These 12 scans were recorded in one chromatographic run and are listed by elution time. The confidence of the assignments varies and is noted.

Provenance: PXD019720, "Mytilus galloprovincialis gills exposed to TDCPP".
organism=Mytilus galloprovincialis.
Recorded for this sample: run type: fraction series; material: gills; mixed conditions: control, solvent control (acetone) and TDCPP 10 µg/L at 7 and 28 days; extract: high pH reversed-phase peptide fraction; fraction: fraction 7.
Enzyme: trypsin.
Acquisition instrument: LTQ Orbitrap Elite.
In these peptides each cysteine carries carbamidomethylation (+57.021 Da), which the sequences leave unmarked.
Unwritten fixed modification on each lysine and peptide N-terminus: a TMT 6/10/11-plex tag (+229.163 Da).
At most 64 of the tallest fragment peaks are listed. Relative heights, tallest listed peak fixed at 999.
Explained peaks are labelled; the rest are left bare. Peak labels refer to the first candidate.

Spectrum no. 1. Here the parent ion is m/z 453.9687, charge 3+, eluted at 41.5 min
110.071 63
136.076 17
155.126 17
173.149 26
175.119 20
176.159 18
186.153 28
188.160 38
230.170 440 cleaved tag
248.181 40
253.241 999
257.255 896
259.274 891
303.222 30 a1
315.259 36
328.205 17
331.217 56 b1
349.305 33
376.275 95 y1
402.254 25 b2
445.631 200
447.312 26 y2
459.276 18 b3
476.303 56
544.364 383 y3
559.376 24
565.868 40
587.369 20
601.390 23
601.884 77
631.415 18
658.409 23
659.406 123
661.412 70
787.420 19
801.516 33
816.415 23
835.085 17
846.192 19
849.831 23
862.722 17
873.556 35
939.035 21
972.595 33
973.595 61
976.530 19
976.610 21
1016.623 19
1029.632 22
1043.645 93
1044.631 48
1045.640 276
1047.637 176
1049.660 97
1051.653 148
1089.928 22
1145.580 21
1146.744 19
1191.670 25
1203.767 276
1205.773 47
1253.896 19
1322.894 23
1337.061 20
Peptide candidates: {"TAGKPAK": 0.85}
Precursor error: -0.8 ppm

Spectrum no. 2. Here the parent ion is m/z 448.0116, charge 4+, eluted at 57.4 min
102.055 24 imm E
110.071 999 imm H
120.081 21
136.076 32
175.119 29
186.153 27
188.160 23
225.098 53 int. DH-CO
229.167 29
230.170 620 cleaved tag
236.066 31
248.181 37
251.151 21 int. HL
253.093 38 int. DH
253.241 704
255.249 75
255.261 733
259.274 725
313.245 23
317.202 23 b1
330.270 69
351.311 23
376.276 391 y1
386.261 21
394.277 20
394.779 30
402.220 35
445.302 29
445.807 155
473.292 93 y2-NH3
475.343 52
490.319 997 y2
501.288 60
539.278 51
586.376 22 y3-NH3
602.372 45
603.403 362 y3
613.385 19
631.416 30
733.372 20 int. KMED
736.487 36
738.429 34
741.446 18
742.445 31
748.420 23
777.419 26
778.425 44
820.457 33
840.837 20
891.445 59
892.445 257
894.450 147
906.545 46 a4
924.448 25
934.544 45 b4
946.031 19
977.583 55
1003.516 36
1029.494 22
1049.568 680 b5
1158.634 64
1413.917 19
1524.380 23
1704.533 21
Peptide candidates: {"SKMEDHLNK": 0.95}
Precursor error: +0.0 ppm

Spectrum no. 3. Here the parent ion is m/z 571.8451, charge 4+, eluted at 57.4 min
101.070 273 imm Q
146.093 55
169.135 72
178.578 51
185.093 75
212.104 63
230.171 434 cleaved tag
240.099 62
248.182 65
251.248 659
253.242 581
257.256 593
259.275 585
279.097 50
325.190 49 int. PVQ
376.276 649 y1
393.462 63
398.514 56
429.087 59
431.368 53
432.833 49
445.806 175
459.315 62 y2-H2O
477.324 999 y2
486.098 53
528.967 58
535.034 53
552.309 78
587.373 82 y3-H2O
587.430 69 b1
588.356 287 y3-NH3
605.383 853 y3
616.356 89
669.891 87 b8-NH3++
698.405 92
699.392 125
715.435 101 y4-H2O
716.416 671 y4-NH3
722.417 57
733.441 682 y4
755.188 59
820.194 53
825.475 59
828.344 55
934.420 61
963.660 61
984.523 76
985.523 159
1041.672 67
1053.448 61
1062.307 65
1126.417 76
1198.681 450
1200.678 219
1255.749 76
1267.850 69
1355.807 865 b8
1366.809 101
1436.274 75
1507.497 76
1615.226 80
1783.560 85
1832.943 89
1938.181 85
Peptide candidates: {"KPRPTTTDPVQQTK": 0.90}
Precursor error: -0.3 ppm

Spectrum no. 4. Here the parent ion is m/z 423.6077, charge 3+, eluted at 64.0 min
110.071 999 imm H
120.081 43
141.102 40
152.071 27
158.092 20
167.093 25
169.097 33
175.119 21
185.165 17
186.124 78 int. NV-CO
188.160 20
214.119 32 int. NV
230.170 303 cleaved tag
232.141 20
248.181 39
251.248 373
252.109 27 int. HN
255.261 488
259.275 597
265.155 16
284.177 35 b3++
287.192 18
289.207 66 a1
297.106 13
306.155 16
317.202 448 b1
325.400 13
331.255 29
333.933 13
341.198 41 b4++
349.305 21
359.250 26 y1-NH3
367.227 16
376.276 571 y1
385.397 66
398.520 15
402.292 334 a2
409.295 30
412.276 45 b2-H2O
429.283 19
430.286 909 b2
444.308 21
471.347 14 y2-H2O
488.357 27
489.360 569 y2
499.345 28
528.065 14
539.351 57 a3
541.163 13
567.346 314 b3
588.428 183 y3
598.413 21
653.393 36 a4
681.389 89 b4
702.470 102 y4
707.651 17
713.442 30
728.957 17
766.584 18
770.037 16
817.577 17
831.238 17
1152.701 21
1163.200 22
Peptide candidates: {"SIHNVIK": 0.90}
Precursor error: -0.4 ppm

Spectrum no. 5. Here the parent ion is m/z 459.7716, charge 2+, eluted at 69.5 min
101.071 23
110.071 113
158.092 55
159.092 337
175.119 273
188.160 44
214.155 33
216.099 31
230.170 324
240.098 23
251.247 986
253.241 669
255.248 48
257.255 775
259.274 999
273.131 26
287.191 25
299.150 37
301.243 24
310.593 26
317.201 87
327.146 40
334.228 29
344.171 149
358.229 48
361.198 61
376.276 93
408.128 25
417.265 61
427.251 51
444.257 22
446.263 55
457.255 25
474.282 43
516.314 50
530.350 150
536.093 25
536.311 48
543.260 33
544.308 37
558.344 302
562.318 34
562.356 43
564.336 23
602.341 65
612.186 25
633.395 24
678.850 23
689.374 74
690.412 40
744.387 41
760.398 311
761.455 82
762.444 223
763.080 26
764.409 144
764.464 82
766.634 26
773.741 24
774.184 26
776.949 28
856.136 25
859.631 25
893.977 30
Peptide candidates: unknown

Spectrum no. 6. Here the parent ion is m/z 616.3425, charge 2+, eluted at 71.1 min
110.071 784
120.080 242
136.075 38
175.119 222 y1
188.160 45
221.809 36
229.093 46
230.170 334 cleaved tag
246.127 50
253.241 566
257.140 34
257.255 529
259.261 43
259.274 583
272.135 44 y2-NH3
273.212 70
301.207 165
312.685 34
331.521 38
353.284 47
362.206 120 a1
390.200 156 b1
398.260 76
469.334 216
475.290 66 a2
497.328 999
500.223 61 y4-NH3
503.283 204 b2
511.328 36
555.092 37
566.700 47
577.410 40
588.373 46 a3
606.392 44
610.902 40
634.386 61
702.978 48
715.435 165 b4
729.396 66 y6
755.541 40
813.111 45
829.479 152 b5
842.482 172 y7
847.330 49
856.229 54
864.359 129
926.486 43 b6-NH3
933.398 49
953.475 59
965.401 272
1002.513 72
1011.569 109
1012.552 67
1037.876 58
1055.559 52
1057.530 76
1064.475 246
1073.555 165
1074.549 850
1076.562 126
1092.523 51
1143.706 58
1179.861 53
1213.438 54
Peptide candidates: {"CLLVNNNR": 0.70}

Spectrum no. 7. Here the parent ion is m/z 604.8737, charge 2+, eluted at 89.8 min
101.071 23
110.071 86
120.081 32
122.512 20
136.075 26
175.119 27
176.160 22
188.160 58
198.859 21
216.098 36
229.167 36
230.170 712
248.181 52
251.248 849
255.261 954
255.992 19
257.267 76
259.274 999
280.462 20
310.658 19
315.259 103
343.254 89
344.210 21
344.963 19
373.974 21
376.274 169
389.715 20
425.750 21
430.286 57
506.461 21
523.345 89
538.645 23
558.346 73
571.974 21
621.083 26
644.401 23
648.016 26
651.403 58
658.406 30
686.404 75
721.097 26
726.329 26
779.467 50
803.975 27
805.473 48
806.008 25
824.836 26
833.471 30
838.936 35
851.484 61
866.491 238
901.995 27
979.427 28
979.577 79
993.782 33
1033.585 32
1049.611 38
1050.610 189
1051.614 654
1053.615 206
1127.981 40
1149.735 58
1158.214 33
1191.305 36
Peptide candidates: none found

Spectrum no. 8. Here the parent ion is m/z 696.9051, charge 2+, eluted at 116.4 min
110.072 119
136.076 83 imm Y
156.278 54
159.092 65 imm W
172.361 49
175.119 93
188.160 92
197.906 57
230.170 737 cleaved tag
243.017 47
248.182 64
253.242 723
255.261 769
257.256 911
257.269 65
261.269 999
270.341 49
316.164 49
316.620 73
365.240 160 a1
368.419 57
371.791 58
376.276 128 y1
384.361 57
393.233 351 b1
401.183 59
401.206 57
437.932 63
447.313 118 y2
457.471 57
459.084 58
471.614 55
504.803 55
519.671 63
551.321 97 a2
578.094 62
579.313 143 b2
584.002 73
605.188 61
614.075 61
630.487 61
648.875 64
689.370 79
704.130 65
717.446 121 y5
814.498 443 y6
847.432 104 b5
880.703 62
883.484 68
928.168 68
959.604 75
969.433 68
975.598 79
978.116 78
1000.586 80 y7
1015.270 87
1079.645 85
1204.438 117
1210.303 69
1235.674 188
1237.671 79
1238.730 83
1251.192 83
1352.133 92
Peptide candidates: {"YWPGNVAK": 0.90}
Precursor error: -0.8 ppm

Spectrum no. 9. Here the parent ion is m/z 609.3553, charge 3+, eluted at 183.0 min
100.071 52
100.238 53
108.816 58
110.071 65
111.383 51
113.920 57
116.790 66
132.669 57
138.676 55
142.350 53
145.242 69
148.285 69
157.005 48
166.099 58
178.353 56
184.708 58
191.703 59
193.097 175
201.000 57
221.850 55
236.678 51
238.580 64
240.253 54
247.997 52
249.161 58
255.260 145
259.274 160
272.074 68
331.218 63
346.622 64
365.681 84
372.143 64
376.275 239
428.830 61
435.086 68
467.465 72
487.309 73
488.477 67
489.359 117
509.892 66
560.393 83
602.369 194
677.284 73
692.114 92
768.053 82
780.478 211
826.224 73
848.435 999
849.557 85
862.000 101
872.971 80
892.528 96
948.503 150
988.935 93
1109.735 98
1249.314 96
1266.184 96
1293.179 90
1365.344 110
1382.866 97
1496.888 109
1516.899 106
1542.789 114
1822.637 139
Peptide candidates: unknown

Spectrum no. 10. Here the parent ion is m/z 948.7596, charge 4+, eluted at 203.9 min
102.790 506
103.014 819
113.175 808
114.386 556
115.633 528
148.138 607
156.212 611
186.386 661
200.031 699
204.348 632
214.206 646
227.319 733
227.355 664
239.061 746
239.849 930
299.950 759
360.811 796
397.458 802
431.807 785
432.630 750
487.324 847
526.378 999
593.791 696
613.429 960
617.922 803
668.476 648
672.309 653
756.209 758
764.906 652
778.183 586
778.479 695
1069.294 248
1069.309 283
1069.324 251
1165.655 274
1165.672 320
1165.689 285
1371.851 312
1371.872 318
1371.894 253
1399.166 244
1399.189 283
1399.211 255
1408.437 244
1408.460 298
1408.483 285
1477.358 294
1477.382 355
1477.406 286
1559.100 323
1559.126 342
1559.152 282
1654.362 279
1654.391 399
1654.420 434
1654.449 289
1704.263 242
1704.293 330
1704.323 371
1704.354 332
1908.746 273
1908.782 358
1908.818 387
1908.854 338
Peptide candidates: no confident match

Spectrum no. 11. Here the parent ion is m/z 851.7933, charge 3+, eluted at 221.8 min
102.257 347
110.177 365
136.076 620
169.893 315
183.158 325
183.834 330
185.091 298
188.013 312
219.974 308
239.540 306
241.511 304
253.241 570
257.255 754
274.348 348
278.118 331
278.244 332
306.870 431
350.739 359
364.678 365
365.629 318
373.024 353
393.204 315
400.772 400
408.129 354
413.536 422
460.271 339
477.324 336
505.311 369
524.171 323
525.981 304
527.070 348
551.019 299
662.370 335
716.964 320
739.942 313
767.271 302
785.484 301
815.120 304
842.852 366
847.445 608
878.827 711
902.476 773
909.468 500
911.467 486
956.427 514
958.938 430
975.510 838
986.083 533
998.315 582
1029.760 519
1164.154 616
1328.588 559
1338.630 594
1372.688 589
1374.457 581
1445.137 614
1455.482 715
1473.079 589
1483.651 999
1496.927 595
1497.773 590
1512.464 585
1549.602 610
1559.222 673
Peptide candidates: unassigned

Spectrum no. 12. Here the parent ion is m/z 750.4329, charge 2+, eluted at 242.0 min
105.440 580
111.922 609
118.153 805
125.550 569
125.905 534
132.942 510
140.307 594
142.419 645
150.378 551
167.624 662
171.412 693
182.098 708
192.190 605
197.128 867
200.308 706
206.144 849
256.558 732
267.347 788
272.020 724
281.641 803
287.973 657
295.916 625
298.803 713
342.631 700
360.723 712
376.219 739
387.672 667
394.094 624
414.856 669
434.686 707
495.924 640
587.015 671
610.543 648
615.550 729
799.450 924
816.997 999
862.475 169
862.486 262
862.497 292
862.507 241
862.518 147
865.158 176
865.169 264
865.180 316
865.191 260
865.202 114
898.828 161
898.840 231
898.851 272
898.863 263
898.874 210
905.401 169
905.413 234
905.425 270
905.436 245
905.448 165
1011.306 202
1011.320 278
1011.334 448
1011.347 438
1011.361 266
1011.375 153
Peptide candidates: unknown